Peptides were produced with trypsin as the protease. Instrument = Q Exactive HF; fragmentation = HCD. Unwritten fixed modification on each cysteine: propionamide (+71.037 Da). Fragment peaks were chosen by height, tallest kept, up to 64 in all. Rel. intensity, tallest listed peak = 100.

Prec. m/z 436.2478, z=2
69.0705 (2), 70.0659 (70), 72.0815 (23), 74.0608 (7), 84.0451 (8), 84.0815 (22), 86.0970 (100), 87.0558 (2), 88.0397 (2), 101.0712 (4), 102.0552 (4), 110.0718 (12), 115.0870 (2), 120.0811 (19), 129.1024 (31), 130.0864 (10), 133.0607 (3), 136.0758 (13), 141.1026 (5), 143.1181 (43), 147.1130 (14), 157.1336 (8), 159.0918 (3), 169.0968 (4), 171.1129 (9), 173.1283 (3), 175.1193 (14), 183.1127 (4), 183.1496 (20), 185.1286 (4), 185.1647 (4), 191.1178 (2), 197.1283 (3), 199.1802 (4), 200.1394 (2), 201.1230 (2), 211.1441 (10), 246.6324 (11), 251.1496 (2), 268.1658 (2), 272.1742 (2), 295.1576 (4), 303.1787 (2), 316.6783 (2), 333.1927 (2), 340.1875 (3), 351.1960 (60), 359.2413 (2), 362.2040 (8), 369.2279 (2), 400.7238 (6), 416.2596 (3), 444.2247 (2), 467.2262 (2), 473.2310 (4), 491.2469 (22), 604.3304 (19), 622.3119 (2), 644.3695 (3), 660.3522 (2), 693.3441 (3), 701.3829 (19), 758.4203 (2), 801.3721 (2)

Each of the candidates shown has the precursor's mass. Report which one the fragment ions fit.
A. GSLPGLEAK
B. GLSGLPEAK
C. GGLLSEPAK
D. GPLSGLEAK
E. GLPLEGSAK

E, i.e. GLPLEGSAK. Per candidate, the matched b and y ions number 1 for A, 4 for B, 2 for C, 3 for D and 8 for E.

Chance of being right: 99%
Peak labels: 147.1130 y1, 362.2040 y4, 491.2469 y5, 604.3304 y6, 701.3829 y7, 351.1960 y7²⁺, 171.1129 b2, 268.1658 b3, 129.1024 y1-H2O, 130.0864 y1-NH3, 200.1394 y2-H2O, 201.1230 y2-NH3, 473.2310 y5-H2O, 143.1181 a2, 183.1496 internal-LP-CO, 211.1441 internal-LP, 340.1875 internal-PLE, 70.0659 immonium P, 84.0451 immonium E-H2O, 84.0815 immonium K-NH3, 86.0970 immonium L/I, 102.0552 immonium E